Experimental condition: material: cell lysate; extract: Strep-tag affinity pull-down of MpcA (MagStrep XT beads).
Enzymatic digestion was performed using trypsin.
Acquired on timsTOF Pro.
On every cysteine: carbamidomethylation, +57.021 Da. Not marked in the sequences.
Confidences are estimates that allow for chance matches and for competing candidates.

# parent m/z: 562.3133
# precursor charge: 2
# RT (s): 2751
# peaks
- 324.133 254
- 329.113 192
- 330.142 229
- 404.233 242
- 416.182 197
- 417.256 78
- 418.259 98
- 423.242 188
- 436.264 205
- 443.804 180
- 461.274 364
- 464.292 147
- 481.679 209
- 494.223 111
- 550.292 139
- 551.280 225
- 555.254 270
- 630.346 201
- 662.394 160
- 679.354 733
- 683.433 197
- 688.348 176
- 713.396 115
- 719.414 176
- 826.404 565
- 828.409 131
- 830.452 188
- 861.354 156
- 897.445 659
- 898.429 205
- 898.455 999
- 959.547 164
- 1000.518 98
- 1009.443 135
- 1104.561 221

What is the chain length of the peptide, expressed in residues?
9 residues.

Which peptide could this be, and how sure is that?
1. LIAFEDLFR (almost certain)

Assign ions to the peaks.
y(5) (679.354); y(7) (897.445); y(6) (826.404); y(4) (550.292)

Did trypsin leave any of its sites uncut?
No missed sites.

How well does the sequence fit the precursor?
Against the calculated m/z of 562.3109, the error is +4.2 ppm.